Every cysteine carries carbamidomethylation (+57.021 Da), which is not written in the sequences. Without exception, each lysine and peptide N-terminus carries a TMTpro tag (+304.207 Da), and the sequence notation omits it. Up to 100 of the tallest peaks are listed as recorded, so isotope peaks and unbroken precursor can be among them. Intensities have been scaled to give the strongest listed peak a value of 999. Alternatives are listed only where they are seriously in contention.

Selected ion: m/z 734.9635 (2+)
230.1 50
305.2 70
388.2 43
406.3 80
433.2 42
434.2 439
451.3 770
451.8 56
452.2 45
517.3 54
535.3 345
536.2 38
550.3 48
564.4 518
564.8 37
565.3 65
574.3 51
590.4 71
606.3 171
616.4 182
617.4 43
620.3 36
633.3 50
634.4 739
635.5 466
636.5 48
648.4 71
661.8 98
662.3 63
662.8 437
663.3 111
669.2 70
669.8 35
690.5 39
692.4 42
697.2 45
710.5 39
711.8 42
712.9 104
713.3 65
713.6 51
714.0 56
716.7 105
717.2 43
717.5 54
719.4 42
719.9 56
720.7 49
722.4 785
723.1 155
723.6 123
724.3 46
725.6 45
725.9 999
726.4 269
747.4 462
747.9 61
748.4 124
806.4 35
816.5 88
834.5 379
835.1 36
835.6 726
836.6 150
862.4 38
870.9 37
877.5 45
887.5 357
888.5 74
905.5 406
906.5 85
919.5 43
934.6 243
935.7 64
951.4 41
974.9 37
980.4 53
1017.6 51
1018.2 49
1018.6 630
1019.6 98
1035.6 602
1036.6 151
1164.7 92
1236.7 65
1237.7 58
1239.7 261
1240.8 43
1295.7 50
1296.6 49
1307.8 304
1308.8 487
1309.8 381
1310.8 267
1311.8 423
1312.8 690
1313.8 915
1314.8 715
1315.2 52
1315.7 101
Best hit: ETVLSALK
Estimated confidence: 99%
Alternatives: none in contention
Chemical formula: C54[13C]14H119N11[15N]4O19 | Precursor error: -2.3 ppm | Bonds covered: 7 of 7
Matched peaks:
* 406.3 = a1
* 433.2 = y1-H2O
* 434.2 = b1
* 451.3 = y1
* 517.3 = b2-H2O
* 535.3 = b2
* 536.2 = b2 isotope
* 564.4 = y2
* 606.3 = a3
* 616.4 = b3-H2O
* 617.4 = b3-H2O isotope
* 634.4 = b3
* 719.4 = a4
* 722.4 = y4
* 725.9 = precursor-H2O(2+)
* 747.4 = b4
* 816.5 = b5-H2O
* 834.5 = b5
* 835.6 = y5
* 836.6 = y5 isotope
* 877.5 = a6
* 887.5 = b6-H2O
* 888.5 = b6-H2O isotope
* 905.5 = b6
* 906.5 = b6 isotope
* 934.6 = y6
* 935.7 = y6 isotope
* 1017.6 = y7-H2O
* 1018.6 = b7
* 1019.6 = b7 isotope
* 1035.6 = y7
* 1036.6 = y7 isotope

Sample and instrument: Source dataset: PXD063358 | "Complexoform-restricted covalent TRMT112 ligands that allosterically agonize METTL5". Origin (species): Homo sapiens. Conditions of this sample: strain: Ramos; material: cells; extract: streptavidin enrichment of probe-labelled proteins (protein-directed ABPP); method: TMT multiplex, MS3, Orbitrap; multiplexed conditions: DMSO or competitors FWG-1A, FWG-1B, FWG-2A, FWG-2B (50 µM, 3 h) followed by alkyne probes FWG-3A, FWG-3B, FWG-4A, FWG-4B (10 µM, 1 h); fraction: 08. The protease here was trypsin. These are CID spectra. Fragments were measured at unit resolution, so match them within 0.5 m/z.